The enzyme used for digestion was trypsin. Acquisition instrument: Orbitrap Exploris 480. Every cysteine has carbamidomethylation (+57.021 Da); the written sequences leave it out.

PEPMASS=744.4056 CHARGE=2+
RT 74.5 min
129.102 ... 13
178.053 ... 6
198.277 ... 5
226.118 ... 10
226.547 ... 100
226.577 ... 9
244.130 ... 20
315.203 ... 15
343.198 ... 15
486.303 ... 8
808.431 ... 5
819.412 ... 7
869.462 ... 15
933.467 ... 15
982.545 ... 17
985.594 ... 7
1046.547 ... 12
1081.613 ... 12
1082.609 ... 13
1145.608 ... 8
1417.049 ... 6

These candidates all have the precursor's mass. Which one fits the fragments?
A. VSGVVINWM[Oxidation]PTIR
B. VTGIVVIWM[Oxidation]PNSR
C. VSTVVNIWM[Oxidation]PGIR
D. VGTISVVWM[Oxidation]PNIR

Candidate A, VSGVVINWM[Oxidation]PTIR. Matched b and y ions: 7 for A, 0 for B, 1 for C and 0 for D.

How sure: 0.98
Peak identities: {"b3": 244.130, "y8-CH4SO": 982.545, "y7": 933.467, "b4": 343.198, "a4": 315.203, "y7-CH4SO": 869.462, "y9-CH4SO 13C": 1082.609, "y8": 1046.547, "y9-CH4SO": 1081.613, "b3-H2O": 226.118, "y4": 486.303, "y9": 1145.608, "y6": 819.412}